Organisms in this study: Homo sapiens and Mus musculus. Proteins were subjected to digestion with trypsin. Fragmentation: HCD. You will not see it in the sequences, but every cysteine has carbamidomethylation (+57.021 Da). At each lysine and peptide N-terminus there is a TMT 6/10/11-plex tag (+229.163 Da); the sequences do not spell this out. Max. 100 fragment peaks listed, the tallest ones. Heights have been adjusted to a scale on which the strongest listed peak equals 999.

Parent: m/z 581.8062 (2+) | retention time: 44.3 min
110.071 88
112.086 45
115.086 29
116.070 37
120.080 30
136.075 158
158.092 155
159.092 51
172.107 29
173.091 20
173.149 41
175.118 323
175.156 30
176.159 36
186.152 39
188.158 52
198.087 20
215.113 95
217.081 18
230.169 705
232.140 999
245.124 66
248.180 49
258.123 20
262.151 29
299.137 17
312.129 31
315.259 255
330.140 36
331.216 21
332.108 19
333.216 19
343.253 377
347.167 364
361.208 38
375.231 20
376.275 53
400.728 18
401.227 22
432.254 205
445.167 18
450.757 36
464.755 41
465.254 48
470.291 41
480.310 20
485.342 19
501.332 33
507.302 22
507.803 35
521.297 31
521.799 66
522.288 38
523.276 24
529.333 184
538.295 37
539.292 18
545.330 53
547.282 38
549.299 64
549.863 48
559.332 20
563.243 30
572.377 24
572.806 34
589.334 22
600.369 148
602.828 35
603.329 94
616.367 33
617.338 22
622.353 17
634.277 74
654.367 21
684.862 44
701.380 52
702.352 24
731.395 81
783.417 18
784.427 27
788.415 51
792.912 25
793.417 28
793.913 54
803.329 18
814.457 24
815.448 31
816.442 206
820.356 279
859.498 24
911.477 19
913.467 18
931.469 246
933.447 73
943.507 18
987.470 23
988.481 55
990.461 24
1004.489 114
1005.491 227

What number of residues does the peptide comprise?
8 amino acid residues.

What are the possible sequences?
IWATDDGR, fairly confident

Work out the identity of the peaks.
112.09 -> imm R-NH3, 158.09 -> y1-NH3, 159.09 -> imm W, 173.09 -> AT internal, 175.12 -> y1, 215.11 -> y2-NH3, 217.08 -> TD internal, 230.17 -> tag ion, 232.14 -> y2, 258.12 -> WA internal, 315.26 -> a1, 330.14 -> y3-NH3, 332.11 -> TDD internal, 343.25 -> b1, 347.17 -> y3, 445.17 -> y4-NH3, 501.33 -> a2, 529.33 -> b2, 563.24 -> y5, 572.38 -> a3, 600.37 -> b3, 634.28 -> y6, 803.33 -> y7-NH3, 816.44 -> b5, 820.36 -> y7, 913.47 -> b6-H2O, 931.47 -> b6, 988.48 -> b7

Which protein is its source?
Bromodomain and WD repeat-containing protein 3 (BRWD3, Q6RI45, Homo sapiens), residues 206 to 213 (other genes whose proteins hold it: 3).